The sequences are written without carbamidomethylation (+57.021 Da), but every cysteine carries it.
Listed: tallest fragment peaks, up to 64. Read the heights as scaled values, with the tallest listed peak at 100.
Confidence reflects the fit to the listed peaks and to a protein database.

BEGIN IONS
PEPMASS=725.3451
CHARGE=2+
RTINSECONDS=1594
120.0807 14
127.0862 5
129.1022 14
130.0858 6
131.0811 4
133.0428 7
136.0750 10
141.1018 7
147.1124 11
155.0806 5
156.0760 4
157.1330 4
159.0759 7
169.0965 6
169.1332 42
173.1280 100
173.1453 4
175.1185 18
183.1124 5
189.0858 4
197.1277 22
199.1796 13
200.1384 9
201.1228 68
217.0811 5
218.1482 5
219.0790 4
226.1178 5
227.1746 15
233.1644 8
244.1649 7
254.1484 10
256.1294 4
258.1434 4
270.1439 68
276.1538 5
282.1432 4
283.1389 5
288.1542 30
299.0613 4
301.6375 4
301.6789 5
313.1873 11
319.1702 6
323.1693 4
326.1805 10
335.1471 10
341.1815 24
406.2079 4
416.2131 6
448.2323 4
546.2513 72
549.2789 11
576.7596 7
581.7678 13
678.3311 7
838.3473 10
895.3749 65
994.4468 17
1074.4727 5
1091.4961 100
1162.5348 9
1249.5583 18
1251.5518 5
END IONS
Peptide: SLSAPVGCETICR
Confidence: 99%
Modifications: only the fixed ones | Molecular formula: C58H100N18O21S2 | Calculated monoisotopic mass: 1448.6752 Da | Precursor error: +0.3 ppm | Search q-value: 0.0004 | Stretches of unproven order: S1-L2, C8-E9
Matched peaks:
131.08  internal SA-CO
133.04  imm C(cam)
141.10  internal AP-CO
159.08  internal SA
169.10  internal AP
169.13  internal PV-CO
173.13  a2
175.12  y1
183.11  b2-H2O
197.13  internal PV
201.12  b2
254.15  internal PVG
256.13  internal SAP
270.14  b3-H2O
288.15  b3
335.15  y2
341.18  b4-H2O
448.23  y3
546.25  y9++
549.28  y4
581.77  y10++
838.35  y6
895.37  y7
994.45  y8
1074.47  y9-NH3
1091.50  y9
1162.53  y10
1249.56  y11

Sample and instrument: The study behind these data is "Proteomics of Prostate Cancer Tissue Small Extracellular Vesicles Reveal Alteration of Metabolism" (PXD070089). Sample: Mus musculus. sEVs isolated by ultracentrifugation with an iodixanol cushion; urea lysis, reduction and alkylation, acetone precipitation, trypsin digestion, C18 desalting; label-free LC-MS/MS on a Q Exactive HF. Proteolysis: trypsin. Mass spectrometer Q Exactive HF, fragmentation HCD.